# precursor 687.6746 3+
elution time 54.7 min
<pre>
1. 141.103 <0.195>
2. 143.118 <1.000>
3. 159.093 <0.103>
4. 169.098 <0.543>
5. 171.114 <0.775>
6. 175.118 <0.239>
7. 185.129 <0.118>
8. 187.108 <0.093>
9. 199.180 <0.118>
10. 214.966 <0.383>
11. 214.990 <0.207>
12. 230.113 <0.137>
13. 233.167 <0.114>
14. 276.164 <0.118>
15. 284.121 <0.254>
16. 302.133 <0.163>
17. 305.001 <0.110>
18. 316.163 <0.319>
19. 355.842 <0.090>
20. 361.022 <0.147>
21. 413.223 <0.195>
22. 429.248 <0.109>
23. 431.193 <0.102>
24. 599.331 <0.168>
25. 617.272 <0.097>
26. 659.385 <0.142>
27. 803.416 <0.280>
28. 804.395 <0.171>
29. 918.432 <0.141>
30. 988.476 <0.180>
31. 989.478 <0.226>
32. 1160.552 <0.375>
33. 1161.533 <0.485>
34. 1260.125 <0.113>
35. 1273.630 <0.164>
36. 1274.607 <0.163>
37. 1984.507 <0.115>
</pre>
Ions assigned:
  141.103 internal-PA-CO
  143.118 a2+
  169.098 internal-PA
  171.114 b2+
  175.118 y1+
  187.108 internal-VS
  276.164 y2+
  284.121 internal-DPA
  302.133 internal-VSD
  316.163 internal-PAF
  413.223 y3+
  429.248 internal-PAFI
  431.193 internal-DPAF
  599.331 y5+
  803.416 y7+
  918.432 y8+
  989.478 y9+
  1161.533 y11+
  1274.607 y12+
Suggested sequence: AVVSDPAFIGDAN(deam)GFSVHTR
Match confidence: strong, 95%
Other candidates: none
Elemental formula: C91H137N25O30
Calculated mass: 2059.9963 Da
Backbone bonds with an ion: 10 of 19
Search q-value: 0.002
Protein match: Biotin-dependent acyl-coenzyme A carboxylase alpha3 subunit (accA3, P96890)
Species: Mycobacterium tuberculosis
Neutral mass: 2060.002 Da

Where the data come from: Sample source (organism): Mycobacterium tuberculosis. Recorded for this sample: material: cells; medium: Middlebrook 7H9 with OADC; extract: whole-cell lysate, in-gel trypsin digest. Cleaved with trypsin. Data were collected on Q Exactive.